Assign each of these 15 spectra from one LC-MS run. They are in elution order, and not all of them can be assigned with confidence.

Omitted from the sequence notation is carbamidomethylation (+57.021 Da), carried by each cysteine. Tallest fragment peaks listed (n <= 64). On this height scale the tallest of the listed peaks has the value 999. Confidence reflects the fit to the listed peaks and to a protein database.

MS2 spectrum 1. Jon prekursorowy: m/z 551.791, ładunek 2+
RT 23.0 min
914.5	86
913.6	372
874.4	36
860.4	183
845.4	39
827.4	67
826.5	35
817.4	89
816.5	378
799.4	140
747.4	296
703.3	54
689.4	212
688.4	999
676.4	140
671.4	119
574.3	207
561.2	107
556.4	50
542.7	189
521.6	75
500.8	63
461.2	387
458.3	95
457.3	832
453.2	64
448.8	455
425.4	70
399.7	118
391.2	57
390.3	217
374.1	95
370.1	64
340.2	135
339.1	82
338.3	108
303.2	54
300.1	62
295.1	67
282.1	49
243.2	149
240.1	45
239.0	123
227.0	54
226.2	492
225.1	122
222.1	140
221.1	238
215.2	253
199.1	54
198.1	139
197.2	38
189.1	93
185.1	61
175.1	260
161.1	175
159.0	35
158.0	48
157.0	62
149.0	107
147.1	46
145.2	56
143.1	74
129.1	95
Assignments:
157.0  y1-H2O
175.1  y1
215.2  a2
225.1  b2-H2O
243.2  b2
338.3  b3-H2O
542.7  precursor-H2O++
561.2  y4
671.4  b6
676.4  y5
747.4  y6
799.4  b7
860.4  y7
Possible identities:
* ELLADEKER (highly likely, 95%)
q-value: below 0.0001
Neutral mass: 1101.567 Da

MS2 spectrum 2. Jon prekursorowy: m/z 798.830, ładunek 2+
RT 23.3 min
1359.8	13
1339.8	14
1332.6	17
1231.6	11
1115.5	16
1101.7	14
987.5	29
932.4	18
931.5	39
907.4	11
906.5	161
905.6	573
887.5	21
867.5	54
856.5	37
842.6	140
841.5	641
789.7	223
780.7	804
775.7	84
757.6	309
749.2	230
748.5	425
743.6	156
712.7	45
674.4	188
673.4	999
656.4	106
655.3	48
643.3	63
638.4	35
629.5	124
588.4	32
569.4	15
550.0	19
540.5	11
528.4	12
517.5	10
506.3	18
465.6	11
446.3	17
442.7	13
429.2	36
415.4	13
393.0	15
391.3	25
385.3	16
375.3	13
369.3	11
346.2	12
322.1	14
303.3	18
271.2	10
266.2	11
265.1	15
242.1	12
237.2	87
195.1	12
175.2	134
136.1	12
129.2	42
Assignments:
175.2  y1
237.2  a2
391.3  y3
429.2  y7++
629.5  y10-H2O++
643.3  y5
748.5  y12++
789.7  precursor-H2O++
856.5  y7
987.5  y8
Possible identities:
* TYGCQMNVHDSER (almost certain, 99%)
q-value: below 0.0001
Neutral mass: 1595.645 Da

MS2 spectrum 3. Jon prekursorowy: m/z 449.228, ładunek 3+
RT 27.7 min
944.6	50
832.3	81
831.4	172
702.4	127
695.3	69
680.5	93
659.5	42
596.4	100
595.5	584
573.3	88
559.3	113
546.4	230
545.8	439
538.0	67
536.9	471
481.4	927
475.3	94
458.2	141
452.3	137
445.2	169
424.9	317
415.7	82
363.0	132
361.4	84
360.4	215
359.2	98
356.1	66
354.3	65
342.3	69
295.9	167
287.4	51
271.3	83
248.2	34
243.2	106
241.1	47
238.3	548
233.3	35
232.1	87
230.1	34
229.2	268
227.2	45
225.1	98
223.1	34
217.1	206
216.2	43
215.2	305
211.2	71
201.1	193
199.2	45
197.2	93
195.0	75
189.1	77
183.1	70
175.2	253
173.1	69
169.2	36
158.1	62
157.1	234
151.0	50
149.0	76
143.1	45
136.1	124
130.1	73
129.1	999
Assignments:
129.1  a2
157.1  b2
175.2  y1
215.2  y2-NH3
232.1  y2
238.3  y4++ or b3-H2O
295.9  y5++
360.4  y6++
415.7  y7-H2O++
424.9  y7++
458.2  y4-NH3
475.3  y4
481.4  y8++
536.9  y9-H2O++
545.8  y9++
573.3  y5-NH3
595.5  y10++
Possible identities:
* GVVEIEEDSRGR (almost certain, 99%)
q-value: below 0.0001
Neutral mass: 1344.662 Da

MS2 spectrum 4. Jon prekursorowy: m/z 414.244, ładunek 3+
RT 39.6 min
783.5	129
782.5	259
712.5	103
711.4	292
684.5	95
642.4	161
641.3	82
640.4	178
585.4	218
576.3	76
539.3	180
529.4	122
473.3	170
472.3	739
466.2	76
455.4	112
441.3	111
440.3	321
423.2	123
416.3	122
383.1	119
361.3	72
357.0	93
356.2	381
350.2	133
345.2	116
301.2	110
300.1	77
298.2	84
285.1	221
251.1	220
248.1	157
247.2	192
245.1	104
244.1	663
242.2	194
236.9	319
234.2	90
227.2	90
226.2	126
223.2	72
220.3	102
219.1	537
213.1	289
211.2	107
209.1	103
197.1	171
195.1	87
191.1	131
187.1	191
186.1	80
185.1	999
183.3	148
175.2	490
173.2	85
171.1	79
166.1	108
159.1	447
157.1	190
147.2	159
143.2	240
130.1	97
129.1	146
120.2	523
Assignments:
120.2  imm(F)
157.1  y1-H2O
175.2  y1
185.1  a2
195.1  b2-H2O
213.1  b2
301.2  b6++
356.2  y7++
423.2  y4-NH3
440.3  y4
441.3  y4 iso1
539.3  y5
640.4  y6
641.3  y6 iso1
711.4  y7
712.5  y7 iso1
782.5  y8
783.5  y8 iso1
Possible identities:
* VIVFAATVGHAR (almost certain, 99%)
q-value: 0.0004
Neutral mass: 1239.710 Da

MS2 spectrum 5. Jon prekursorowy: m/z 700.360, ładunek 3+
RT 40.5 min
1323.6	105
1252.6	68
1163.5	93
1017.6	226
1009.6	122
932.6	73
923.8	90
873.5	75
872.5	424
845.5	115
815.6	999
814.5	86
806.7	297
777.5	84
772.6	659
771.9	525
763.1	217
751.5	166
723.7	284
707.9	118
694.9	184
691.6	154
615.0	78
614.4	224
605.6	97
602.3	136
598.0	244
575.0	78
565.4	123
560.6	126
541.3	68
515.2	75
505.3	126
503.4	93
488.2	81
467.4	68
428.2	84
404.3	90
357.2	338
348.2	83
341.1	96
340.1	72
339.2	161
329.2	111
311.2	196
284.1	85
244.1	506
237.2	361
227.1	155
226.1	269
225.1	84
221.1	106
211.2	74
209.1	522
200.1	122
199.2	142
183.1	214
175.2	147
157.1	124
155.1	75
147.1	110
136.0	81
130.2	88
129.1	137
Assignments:
129.1  y1-H2O
136.0  imm(Y)
147.1  y1
226.1  b2-H2O
244.1  b2
284.1  y2
329.2  a3
339.2  b3-H2O
341.1  y3
357.2  b3
488.2  y4
503.4  b10-H2O++
515.2  y14+++
694.9  y12++
723.7  y13++
763.1  y14-H2O++
771.9  y14++
806.7  b15++ or y15-H2O++
815.6  y15++
Possible identities:
* ENLISPGPSQYRPATFGHK (almost certain, 99%)
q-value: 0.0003
Neutral mass: 2098.058 Da

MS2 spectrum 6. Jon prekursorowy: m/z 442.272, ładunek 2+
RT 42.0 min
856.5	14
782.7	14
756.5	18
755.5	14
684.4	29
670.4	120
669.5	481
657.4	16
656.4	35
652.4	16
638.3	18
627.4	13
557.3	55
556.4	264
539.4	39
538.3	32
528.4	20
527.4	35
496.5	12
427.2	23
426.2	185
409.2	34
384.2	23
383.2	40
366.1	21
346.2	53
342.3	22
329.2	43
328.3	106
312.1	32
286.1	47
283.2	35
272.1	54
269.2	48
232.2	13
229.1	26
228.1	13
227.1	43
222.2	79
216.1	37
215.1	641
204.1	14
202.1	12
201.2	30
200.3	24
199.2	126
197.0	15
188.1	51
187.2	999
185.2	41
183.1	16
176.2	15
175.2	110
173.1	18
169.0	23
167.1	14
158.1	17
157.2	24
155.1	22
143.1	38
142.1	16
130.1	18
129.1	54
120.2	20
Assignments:
157.2  y1-H2O
175.2  y1
187.2  a2
215.1  b2
222.2  y4++
272.1  y2-NH3
328.3  b3
346.2  y3
426.2  y4-NH3
427.2  y4-NH3 iso1
539.4  y5-NH3
556.4  y5
557.3  y5 iso1
669.5  y6
670.4  y6 iso1
Possible identities:
* TLLLPGNR (almost certain, 99%)
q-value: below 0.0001
Neutral mass: 882.529 Da

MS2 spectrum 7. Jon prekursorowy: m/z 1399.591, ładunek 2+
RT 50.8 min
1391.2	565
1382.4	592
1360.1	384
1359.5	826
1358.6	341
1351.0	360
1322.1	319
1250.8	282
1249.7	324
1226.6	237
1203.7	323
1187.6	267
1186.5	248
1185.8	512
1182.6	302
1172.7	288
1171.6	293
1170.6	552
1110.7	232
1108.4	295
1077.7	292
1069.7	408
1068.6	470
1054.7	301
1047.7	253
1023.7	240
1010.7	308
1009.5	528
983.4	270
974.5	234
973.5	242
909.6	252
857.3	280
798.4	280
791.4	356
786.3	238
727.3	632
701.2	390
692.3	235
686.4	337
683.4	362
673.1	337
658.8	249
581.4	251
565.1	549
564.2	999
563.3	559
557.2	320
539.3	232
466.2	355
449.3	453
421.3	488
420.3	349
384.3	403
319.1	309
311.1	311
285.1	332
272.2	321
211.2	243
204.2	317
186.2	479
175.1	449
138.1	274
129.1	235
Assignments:
175.1  y1
319.1  y3
420.3  y4
449.3  b4-NH3
466.2  b4
539.3  y5-H2O
557.2  y5
563.3  b5-H2O
564.2  b5-NH3
581.4  b5
791.4  y7
973.5  a9
983.4  b9-H2O
1226.6  y21-H2O++
Possible identities:
* QSLHDFGTDFDVYTHEDSM[Oxidation]HTSGR (highly likely, 90%)
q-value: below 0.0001
Neutral mass: 2797.167 Da

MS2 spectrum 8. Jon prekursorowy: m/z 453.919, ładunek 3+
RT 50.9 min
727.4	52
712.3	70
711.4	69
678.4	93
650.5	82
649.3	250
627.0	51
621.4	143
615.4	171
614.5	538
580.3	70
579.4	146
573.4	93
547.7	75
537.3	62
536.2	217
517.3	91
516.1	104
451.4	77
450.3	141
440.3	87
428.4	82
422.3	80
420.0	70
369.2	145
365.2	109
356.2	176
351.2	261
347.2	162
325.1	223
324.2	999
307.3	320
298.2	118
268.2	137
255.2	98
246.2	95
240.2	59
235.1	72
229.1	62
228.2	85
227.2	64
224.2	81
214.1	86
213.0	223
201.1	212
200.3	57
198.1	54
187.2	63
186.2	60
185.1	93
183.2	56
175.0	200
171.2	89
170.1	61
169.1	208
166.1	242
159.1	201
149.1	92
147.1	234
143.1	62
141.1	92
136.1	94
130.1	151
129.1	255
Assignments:
129.1  y1-H2O
147.1  y1
159.1  imm(W)
228.2  y2-H2O
246.2  y2
324.2  b2
347.2  y3
356.2  y7++
422.3  b7++
536.2  b4
537.3  b4 iso1
614.5  y6
615.4  y6 iso1
649.3  b5
711.4  y7
Possible identities:
* WHPDIPPAVTVK (almost certain, 99%)
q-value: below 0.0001
Neutral mass: 1358.735 Da

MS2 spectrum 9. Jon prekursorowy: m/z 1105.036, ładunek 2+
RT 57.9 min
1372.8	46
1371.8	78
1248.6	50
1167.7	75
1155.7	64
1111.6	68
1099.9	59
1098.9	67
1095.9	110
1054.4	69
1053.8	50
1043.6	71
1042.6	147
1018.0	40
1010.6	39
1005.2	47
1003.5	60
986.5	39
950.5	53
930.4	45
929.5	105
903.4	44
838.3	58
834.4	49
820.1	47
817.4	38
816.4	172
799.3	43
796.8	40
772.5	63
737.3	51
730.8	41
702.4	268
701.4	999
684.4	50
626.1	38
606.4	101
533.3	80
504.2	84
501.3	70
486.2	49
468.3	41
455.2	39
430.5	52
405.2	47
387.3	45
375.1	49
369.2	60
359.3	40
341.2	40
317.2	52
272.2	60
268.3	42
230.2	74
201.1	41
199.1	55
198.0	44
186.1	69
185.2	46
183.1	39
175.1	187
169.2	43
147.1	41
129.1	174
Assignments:
175.1  y1
199.1  b2-NH3
317.2  b3
405.2  y3
533.3  y4
606.4  b6
684.4  y6-NH3
701.4  y6
702.4  y6 iso1
737.3  b7
799.3  y7-NH3
816.4  y7
817.4  y7 iso1
838.3  b8
929.5  y8
930.4  y8 iso1
1042.6  y9
1043.6  y9 iso1
1054.4  b10
1095.9  precursor-H2O++
1155.7  y10
1167.7  b11
1371.8  y12
1372.8  y12 iso1
Possible identities:
* KSTSSDMTSEILLDPAQTER (almost certain, 99%)
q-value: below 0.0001
Neutral mass: 2208.057 Da

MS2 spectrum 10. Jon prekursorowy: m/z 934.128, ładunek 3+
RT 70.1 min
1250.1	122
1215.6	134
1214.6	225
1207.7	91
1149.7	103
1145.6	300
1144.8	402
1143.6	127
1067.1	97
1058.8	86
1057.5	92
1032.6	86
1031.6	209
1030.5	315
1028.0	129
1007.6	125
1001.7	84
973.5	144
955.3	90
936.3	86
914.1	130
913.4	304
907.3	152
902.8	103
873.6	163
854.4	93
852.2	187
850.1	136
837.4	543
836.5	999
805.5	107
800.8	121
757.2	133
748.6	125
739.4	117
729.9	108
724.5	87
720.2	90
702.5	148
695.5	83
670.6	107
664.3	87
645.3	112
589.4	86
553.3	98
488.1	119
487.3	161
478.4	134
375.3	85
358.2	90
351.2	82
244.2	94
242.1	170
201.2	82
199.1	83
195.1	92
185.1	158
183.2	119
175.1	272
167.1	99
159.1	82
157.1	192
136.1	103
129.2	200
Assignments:
129.2  a2
157.1  b2
175.1  y1
244.2  a3
664.3  b7-H2O
757.2  b15++
852.2  y16++
1058.8  b21++
1207.7  y23++
Possible identities:
* VGDDGTHSAEEVMALTRAAGFGPEVKR (highly likely, 90%)
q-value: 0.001
Neutral mass: 2799.362 Da

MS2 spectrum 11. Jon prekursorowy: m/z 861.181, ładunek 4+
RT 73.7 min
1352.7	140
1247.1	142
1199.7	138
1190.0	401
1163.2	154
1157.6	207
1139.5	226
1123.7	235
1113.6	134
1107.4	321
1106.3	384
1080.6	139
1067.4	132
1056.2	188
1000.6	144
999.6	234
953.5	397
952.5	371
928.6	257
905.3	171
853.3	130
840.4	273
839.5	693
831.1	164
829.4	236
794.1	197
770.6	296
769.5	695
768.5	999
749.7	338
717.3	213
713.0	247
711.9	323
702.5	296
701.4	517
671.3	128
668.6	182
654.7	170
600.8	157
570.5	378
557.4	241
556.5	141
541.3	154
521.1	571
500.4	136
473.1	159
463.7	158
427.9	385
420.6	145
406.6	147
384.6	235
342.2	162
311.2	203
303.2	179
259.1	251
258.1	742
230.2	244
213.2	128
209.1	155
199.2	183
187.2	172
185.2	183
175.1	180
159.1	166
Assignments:
159.1  imm(W)
175.1  y1
209.1  b2
427.9  b7++
521.1  b9++
557.4  y4
570.5  b10++
671.3  y5
711.9  b19+++
717.3  b6
749.7  b20+++
768.5  y6
831.1  b22+++
839.5  y7
840.4  y7 iso1
853.3  b15++
952.5  y8
1067.4  b19++
1123.7  b20++
1139.5  b10
Possible identities:
* HAEELHHADVPDKPQSPDEIMLLAPNVWPR (almost certain, 99%)
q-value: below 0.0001
Neutral mass: 3440.695 Da

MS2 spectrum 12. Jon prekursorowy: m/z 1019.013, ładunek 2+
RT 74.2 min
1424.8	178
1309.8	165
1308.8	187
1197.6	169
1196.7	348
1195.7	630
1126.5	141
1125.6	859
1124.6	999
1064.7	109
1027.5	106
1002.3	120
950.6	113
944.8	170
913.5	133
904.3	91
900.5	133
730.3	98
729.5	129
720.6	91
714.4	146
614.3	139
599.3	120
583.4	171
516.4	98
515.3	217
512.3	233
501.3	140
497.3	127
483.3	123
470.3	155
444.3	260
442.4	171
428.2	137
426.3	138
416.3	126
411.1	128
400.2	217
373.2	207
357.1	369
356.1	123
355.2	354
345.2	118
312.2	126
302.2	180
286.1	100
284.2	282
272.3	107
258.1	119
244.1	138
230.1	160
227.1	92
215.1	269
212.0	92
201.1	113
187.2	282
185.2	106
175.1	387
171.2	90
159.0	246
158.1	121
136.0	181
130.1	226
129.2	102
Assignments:
158.1  y1-NH3
175.1  y1
187.2  a2
215.1  b2
284.2  b3-H2O
302.2  b3
312.2  y2
345.2  a4
355.2  b4-H2O
356.1  b4-H2O iso1
373.2  b4
416.3  a5
426.3  b5-H2O
444.3  b5
483.3  b6-H2O
501.3  b6
512.3  y4
583.4  y5
614.3  b7
714.4  y6
729.5  b8
913.5  y8 or b10
1027.5  y9
1124.6  y10
1125.6  y10 iso1
1195.7  y11
1196.7  y11 iso1
1308.8  y12
1309.8  y12 iso1
Possible identities:
* DVSAAGLDIAPNQAMASLHR (almost certain, 99%)
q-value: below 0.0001
Neutral mass: 2036.011 Da

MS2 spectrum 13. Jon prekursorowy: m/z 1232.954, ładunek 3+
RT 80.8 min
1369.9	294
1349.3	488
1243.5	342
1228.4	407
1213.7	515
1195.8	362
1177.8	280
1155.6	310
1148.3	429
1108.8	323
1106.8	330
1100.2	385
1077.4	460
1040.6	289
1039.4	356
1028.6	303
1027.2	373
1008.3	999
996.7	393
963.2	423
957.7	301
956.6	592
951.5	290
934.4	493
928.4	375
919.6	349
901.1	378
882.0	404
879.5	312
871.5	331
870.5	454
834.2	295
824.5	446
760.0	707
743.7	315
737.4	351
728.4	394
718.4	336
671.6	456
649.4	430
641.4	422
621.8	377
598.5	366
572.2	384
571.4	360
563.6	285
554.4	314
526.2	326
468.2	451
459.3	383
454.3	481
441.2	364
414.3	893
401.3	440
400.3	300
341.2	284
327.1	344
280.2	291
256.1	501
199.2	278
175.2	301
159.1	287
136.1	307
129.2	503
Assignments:
136.1  imm(Y)
159.1  y3++
256.1  b3
327.1  b4
414.3  y4
621.8  b13++
671.6  b14++
870.5  y8
919.6  y17++
1213.7  y11
1228.4  y24++
Possible identities:
* GVVAYSSGNHAQAVAYAAAAYGVPAHIVMPEETPAVK (highly likely, 90%)
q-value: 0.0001
Neutral mass: 3695.840 Da

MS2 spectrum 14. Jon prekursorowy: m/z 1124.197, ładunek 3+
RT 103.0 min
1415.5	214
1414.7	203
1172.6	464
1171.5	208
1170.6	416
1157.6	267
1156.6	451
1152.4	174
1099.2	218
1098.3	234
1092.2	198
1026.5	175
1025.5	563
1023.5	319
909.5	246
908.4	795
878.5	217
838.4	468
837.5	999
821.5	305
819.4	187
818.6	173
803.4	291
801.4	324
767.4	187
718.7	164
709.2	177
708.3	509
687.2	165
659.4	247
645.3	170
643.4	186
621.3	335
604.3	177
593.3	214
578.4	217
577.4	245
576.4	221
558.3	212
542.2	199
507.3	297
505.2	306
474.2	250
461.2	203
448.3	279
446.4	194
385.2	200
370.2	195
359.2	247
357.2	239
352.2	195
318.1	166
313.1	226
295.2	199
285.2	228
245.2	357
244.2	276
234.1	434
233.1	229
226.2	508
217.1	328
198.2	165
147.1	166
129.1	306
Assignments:
129.1  y1-H2O
147.1  y1
217.1  y2-NH3
234.1  y2
357.2  a4
385.2  b4
448.3  y4
577.4  y5
593.3  a6
621.3  b6
659.4  y11++
708.3  b7
709.2  b7 iso1
803.4  b8-H2O
819.4  y7-H2O
821.5  b8 or y14++
837.5  y7
838.4  y7 iso1
878.5  b9
908.4  y8
909.5  y8 iso1
1023.5  y9
1025.5  b10
1026.5  b10 iso1
1092.2  b21-H2O++
1156.6  b11
1157.6  b11 iso1
1170.6  y10
1171.5  y10 iso1
1414.7  y12
1415.5  y12 iso1
Possible identities:
* IDGVVHSIGFMPQSGM[Oxidation]GINPFFDAPYEDVSK (more likely than not, 70%)
* IDGVVHSIGFM[Oxidation]PQSGMGINPFFDAPYEDVSK (less likely, 30%)
Too few site-determining ions to place the modification firmly.
Neutral mass: 3369.569 Da

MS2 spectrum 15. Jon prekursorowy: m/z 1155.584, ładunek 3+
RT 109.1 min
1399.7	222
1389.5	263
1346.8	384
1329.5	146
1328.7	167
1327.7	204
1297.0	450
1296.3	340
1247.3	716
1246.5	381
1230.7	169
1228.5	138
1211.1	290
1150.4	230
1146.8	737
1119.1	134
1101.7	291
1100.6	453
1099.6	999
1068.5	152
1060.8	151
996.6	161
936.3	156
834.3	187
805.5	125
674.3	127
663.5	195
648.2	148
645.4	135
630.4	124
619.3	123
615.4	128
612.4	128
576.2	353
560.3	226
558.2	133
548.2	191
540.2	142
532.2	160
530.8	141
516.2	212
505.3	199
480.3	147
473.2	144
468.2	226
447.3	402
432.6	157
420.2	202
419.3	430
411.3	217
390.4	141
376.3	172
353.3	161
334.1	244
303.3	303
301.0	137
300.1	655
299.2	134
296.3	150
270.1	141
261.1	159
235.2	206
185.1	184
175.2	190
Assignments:
175.2  y1
185.1  b2
300.1  b3
303.3  y2
419.3  a4
447.3  b4
560.3  b5
834.3  y7
1060.8  b21-H2O++
1068.5  y20++
1099.6  y10
1100.6  y10 iso1
1119.1  b22++
1211.1  y23++
1228.5  y11
1246.5  y24++
1327.7  y12
1328.7  y12 iso1
Possible identities:
* LADFIESVVAEGVEQALSAHAVEPPASALMEQR (highly likely, 90%)
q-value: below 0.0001
Neutral mass: 3463.730 Da

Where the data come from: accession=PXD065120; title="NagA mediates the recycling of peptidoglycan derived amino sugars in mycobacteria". Source organism: Mycolicibacterium smegmatis. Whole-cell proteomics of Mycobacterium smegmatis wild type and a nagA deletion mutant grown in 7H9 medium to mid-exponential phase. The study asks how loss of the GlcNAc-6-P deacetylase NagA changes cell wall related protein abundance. Cells grown in 7H9 to OD600 0.8, lysed by lysozyme, bead-beating and sonication; proteins run briefly on SDS-PAGE, in-gel trypsin digestion; nanoLC on Orbitrap Fusion, HCD, label-free. Sample details: material: whole cells; medium: Middlebrook 7H9; time: mid-exponential phase (OD600 0.8); genotype: wild type. The digestion used trypsin. For these measurements the instrument was Orbitrap Fusion. Fragments were measured at unit resolution, so match them within 0.5 m/z.